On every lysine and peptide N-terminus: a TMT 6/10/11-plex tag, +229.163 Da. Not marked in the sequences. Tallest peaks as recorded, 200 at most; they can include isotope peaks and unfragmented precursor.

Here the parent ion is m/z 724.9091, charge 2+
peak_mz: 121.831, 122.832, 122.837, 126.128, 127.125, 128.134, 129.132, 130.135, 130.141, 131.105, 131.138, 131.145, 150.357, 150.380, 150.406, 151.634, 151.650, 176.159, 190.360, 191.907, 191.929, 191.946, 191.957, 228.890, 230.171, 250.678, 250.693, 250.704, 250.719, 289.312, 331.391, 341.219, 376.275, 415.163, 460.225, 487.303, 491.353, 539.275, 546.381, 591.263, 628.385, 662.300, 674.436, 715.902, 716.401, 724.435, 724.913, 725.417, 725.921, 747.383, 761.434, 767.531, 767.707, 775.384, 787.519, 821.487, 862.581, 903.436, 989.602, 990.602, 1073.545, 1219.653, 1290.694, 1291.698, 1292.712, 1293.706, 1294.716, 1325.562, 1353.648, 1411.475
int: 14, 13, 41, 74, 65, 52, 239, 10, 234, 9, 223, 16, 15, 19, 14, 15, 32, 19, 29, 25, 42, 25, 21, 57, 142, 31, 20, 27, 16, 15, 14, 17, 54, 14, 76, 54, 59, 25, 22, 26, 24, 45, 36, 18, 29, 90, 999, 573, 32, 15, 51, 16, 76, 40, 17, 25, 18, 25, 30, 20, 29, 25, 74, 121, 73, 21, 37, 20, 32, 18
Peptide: DDMAIQGLK (90%)
Modifications: only the fixed ones
Backbone bonds with an ion: 6 of 8
Peak assignments: 376.275 -> y1, 546.381 -> y3, 674.436 -> y4, 787.519 -> y5, 989.602 -> y7, 460.225 -> b2, 591.263 -> b3, 662.300 -> b4, 775.384 -> b5, 903.436 -> b6, 1073.545 -> b8, 715.902 -> p-H2O++, 716.401 -> p-NH3++, 724.913 -> p++, 230.171 -> whole tag, 126.128 -> reporter ion, 127.125 -> reporter ion, 128.134 -> reporter ion, 129.132 -> reporter ion, 130.135 -> reporter ion, 130.141 -> reporter ion, 131.138 -> reporter ion, 131.145 -> reporter ion, 725.417 -> p++ iso1, 725.921 -> p++ iso2, 990.602 -> y7 iso1

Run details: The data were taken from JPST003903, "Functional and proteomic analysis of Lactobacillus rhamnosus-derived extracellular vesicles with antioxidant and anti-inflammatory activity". Organism: Lacticaseibacillus rhamnosus. The study compares the proteomes of naturally secreted extracellular vesicles (EVs) and artificially generated cell-derived vesicles (CDVs) from a water kefir isolate of Lactobacillus rhamnosus. The vesicle types were also compared in antioxidant and anti-inflammatory cell assays. Six samples were TMT 6-plex labelled and pooled into one LC-MS/MS run. Sample details: strain: BS-Pro-8 (KCTC 15876BP); material: bacterial vesicles (extracellular vesicles and cell-derived vesicles, pooled); method: TMT 6-plex, nano-LC C18, Orbitrap Exploris 480; tmt channels: extracellular vesicles and cell-derived vesicles. Enzyme used for proteolysis: trypsin. Spectra were acquired by HCD fragmentation.